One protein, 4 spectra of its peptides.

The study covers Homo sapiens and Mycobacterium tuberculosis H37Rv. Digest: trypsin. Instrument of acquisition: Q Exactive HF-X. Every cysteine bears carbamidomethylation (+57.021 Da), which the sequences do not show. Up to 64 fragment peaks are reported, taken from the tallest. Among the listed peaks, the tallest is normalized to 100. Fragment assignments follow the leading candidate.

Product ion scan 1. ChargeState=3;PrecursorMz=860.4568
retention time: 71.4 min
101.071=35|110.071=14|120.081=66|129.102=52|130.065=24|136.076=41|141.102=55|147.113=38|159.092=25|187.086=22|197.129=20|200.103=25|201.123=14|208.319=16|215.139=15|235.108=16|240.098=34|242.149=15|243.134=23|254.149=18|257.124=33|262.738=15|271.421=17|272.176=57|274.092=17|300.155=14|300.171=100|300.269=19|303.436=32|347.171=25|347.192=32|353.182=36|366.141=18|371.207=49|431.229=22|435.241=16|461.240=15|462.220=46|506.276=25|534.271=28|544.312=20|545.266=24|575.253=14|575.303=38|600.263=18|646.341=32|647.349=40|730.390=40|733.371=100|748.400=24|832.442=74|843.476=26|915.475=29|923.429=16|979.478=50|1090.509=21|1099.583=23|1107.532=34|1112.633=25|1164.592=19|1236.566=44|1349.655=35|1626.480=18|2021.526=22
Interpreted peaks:
147.113 → y1 +K
347.192 → y3 +AE
462.220 → y4 +D
575.303 → y5 +L
646.341 → y6 +A
733.371 → y7 +S
832.442 → y8 +V
979.478 → y9 +M(+15.99)
1107.532 → y10 +Q
1236.566 → y11 +E
1349.655 → y12 +L
300.171 → b2 +LW
371.207 → b3 +A
534.271 → b4 +Y
647.349 → b5 +L
748.400 → b6 +T
129.102 → y1-H2O
915.475 → y9-CH4SO
1090.509 → y10-NH3
545.266 → y10-H2O++
730.390 → b6-H2O
843.476 → b7-H2O
1099.583 → b9-H2O
272.176 → a2
506.276 → a4
197.129 → int. LT-H2O
215.139 → int. LT
235.108 → int. AY
242.149 → int. IQ
243.134 → int. LE
257.124 → int. QQ
300.155 → int. ALD
101.071 → imm Q
136.076 → imm Y
159.092 → imm W
Call: LWAYLTIQQLLEQM(+15.99)VSALDAEK - 0.99

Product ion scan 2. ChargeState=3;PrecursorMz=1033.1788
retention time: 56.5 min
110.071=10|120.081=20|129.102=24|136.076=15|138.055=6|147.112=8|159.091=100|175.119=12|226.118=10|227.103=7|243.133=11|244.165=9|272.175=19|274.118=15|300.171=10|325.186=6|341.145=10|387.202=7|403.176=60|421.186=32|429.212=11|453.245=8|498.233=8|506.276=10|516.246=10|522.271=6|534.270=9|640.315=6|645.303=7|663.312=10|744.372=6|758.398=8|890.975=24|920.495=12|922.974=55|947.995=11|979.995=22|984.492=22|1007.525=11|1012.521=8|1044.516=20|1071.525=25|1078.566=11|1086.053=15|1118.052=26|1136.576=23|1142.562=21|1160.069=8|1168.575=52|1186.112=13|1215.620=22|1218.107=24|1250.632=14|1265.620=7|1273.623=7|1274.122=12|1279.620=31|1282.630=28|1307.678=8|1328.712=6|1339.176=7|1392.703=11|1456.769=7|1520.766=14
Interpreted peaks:
175.119 → y1 +R
522.271 → y4 +VM(+15.99)T
758.398 → y6 +HV
984.492 → y8 +PE
1071.525 → y9 +S
1142.562 → y10 +A
1279.620 → y11 +H
640.315 → y11++
1392.703 → y12 +I
1520.766 → y13 +Q
922.974 → y16++ +PQV
979.995 → y17++ +N
1044.516 → y18++ +E
1118.052 → y19++ +F
1168.575 → y20++ +T
1218.107 → y21++ +V
1282.630 → y22++ +E
1339.176 → y23++ +I
421.186 → b3 +FSW
534.270 → b4 +I
663.312 → b5 +E
920.495 → y8-CH4SO
1007.525 → y9-CH4SO
1078.566 → y10-CH4SO
1215.620 → y11-CH4SO
1328.712 → y12-CH4SO
1456.769 → y13-CH4SO
890.975 → y16-CH4SO++
947.995 → y17-CH4SO++
1012.521 → y18-CH4SO++
1086.053 → y19-CH4SO++
1136.576 → y20-CH4SO++
1160.069 → y20-NH3++
1186.112 → y21-CH4SO++
1250.632 → y22-CH4SO++
1273.623 → y22-H2O++
1274.122 → y22-NH3++
403.176 → b3-H2O
645.303 → b5-H2O
744.372 → b6-H2O
506.276 → a4
226.118 → int. PQ
227.103 → int. PE
243.133 → int. IE
272.175 → int. WI-CO
274.118 → int. SW
300.171 → int. WI
325.186 → int. PQV
341.145 → int. ENP
387.202 → int. SWI
429.212 → int. WIE
453.245 → int. PQVQ
516.246 → int. SWIE
110.071 → imm H
120.081 → imm F
159.091 → imm W
Call: FSWIEVTFENPQVQIHASPEHVVM(+15.99)TR - 0.99

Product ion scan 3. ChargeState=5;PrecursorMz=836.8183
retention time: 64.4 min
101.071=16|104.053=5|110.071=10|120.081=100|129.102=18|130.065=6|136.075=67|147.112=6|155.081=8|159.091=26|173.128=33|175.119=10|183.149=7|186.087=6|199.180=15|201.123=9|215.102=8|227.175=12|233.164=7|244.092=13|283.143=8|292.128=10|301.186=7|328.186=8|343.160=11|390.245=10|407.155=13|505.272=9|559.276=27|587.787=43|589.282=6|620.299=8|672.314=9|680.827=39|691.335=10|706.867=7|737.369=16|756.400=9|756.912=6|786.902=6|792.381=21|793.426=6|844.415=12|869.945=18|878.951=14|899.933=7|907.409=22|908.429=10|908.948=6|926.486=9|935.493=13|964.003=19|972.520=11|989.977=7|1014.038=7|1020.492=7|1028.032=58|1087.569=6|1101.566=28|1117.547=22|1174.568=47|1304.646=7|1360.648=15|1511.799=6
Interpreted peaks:
175.119 → y1 +R
390.245 → y3 +SK
505.272 → y4 +D
620.299 → y5 +D
691.335 → y6 +A
792.381 → y7 +T
907.409 → y8 +D
1020.492 → y9 +L
1117.547 → y10 +P
559.276 → y10++
1174.568 → y11 +G
587.787 → y11++
1360.648 → y12 +W
680.827 → y12++
737.369 → y13++ +L
786.902 → y14++ +V
844.415 → y15++ +D
989.977 → y17++ +YQ
227.175 → b2 +LL
706.867 → b12++
1511.799 → b13 +V
756.400 → b13++
878.951 → b16++ +SGT
935.493 → b17++ +L
964.003 → b18++ +G
1028.032 → b19++ +Q
1101.566 → b20++ +F
1304.646 → b23++ +YQD
672.314 → y12-NH3++
899.933 → y16-NH3++
869.945 → b16-H2O++
926.486 → b17-H2O++
199.180 → a2
155.081 → int. GP
186.087 → int. GQ
215.102 → int. DV
244.092 → int. QD
292.128 → int. YQ
328.186 → int. DVL
343.160 → int. QDV
407.155 → int. YQD
101.071 → imm Q
110.071 → imm H
120.081 → imm F
136.075 → imm Y
159.091 → imm W
Call: LLLQNTDRFSSHVSGTLGQFYQDVLWGPLDTADDSKR - 0.99

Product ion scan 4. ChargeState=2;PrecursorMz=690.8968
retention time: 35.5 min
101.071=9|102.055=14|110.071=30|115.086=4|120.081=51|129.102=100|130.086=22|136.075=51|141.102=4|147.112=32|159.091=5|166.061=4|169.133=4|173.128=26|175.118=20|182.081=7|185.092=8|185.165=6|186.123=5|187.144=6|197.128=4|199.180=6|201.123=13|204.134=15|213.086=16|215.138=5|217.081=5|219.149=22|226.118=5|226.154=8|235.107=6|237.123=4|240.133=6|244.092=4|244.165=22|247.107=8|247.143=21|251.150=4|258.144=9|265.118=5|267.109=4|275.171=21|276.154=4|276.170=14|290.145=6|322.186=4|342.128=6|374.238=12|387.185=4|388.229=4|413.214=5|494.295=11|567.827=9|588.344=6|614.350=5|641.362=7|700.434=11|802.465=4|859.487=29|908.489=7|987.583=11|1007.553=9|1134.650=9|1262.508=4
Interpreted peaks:
147.112 → y1 +K
204.134 → y2 +G
275.171 → y3 +A
374.238 → y4 +V
802.465 → y8
859.487 → y9 +G
987.583 → y10 +K
494.295 → y10++
1134.650 → y11 +F
567.827 → y11++
641.362 → y12++ +F
247.143 → b2 +VF
908.489 → b8
1007.553 → b9 +V
129.102 → y1-H2O
130.086 → y1-NH3
186.123 → y2-H2O
258.144 → y3-NH3
219.149 → a2
387.185 → int. GSEL
102.055 → imm E
120.081 → imm F
Call: VFFKGSELVVAGK - 0.99

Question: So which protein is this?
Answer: Inter-alpha-trypsin inhibitor heavy chain H4 (ITIH4, Q3T052, Bos taurus).

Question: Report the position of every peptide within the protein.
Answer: VFFKGSELVVAGK (485-497), LWAYLTIQQLLEQMVSALDAEK (548-569), FSWIEVTFENPQVQIHASPEHVVMTR (766-791), LLLQNTDRFSSHVSGTLGQFYQDVLWGPLDTADDSKR (845-881).

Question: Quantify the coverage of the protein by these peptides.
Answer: 98/916 residues (11%).